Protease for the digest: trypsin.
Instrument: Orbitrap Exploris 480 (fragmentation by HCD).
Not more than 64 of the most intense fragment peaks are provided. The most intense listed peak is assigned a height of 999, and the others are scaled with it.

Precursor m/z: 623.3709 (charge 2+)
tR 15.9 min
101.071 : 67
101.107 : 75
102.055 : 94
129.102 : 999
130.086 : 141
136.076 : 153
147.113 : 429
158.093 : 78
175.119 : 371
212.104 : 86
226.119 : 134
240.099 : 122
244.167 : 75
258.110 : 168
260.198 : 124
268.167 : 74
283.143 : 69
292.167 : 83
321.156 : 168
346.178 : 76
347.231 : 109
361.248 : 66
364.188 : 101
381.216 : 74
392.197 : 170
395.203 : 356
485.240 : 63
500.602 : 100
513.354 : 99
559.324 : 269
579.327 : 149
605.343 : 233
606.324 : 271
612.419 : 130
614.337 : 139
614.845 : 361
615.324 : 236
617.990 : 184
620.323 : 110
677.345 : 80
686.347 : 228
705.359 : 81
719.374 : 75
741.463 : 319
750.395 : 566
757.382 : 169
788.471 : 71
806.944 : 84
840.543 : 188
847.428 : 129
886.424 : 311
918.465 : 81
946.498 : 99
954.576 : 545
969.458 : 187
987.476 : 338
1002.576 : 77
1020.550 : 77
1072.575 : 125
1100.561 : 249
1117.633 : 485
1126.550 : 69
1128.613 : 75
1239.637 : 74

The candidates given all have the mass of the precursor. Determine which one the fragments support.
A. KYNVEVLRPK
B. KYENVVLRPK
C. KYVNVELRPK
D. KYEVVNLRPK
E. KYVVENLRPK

Candidate A.

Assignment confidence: 99%
Fragment ions: a1+ 101.107, Imm-E 102.055, y1-H2O+ 129.102, y1-NH3+ 130.086, Imm-Y 136.076, y1+ 147.113, y2+ 244.167, b2+ 292.167, y4+ 513.354, y9++ 559.324, y5+ 612.419, y6+ 741.463, y7+ 840.543, y8+ 954.576, b8+ 1002.576, y9+ 1117.633